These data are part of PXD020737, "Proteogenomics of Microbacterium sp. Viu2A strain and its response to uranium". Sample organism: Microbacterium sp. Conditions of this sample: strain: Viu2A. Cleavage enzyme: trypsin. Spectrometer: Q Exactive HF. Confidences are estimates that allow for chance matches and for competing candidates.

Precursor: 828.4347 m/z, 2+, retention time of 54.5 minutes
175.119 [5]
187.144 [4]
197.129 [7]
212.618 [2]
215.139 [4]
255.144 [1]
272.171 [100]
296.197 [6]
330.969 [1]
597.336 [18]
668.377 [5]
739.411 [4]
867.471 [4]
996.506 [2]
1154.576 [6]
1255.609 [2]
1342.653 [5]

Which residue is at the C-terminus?
R (arginine).

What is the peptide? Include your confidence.
LTVSTGTEQAAPIDPR (prob. 0.99)

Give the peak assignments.
175.119	y_1
187.144	a_2
197.129	b_2-H2O
215.139	b_2
255.144	y_2-NH3
272.171	y_2
296.197	b_3-H2O
597.336	y_5
668.377	y_6
739.411	y_7
867.471	y_8
996.506	y_9
1154.576	y_11
1255.609	y_12
1342.653	y_13